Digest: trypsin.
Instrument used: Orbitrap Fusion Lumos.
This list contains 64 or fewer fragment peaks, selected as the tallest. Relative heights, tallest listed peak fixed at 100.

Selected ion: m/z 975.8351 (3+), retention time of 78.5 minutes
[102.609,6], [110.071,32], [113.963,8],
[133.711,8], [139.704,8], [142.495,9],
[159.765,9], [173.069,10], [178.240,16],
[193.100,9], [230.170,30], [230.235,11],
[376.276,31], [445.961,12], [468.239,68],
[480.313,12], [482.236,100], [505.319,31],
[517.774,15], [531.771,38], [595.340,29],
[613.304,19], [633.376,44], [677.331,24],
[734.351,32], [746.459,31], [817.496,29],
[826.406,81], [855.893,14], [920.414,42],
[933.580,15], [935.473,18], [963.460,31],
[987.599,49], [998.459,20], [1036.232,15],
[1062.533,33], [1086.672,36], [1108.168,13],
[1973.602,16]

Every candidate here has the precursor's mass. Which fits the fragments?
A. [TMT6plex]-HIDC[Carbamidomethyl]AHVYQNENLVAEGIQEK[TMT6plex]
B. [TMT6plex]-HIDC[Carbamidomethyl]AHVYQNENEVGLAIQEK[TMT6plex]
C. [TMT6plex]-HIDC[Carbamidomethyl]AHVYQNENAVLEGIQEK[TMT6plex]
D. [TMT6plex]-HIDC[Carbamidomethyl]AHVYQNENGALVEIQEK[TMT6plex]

Answer B: [TMT6plex]-HIDC[Carbamidomethyl]AHVYQNENEVGLAIQEK[TMT6plex].

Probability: 99%
Interpreted peaks: 110.071 = imm(H), 230.170 = whole tag, 376.276 = y1, 480.313 = b2, 482.236 = b6(2+), 505.319 = y2, 531.771 = b7(2+), 595.340 = b3, 613.304 = b8(2+), 633.376 = y3, 677.331 = b9(2+), 734.351 = b10(2+), 746.459 = y4, 817.496 = y5, 826.406 = b5, 855.893 = b12(2+), 920.414 = b13(2+), 935.473 = a6, 963.460 = b6, 987.599 = y7, 998.459 = b15(2+), 1062.533 = b7, 1086.672 = y8